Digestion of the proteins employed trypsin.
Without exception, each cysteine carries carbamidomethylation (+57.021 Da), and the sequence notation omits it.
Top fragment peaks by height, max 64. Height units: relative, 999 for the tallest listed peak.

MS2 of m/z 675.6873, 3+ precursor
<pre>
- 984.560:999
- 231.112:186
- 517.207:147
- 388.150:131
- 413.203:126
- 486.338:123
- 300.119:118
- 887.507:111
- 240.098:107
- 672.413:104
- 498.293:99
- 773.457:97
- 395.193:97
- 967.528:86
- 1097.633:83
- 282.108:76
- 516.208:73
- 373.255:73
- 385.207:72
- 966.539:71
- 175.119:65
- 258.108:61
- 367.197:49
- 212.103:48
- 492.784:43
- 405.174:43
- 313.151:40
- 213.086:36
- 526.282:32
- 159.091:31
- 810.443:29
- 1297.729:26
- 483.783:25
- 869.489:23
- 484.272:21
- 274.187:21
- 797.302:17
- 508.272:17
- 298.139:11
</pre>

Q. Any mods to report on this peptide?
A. Yes, record cyclisation to pyroglutamate on the N-terminus.

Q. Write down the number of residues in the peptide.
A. Length: 17 residues.

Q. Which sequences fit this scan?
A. [-17.0265]-QFEQPDSLLPNTWIVVR [99%]

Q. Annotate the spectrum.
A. 175.12: y1+ | 274.19: y2+ | 373.26: y3+ | 486.34: y4+ | 672.41: y5+ | 773.46: y6+ | 887.51: y7+ | 984.56: y8+ | 492.78: y8++ | 388.15: b3+ | 516.21: b4+ | 869.49: y7-H2O+ | 967.53: y8-NH3+ | 483.78: y8-H2O++ | 484.27: y8-NH3++ | 810.44: y14-H2O++ | 797.30: b7-H2O+ | 231.11: a2+ | 212.10: PN internal | 213.09: PD internal | 240.10: EQ-H2O internal | 258.11: EQ internal | 282.11: PDS-H2O internal | 300.12: PDS internal | 313.15: PNT internal | 405.17: FEQ internal | 413.20: PDSL internal | 526.28: PDSLL internal | 159.09: imm. W

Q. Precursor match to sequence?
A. Calculated m/z: 675.6862; error: +1.6 ppm.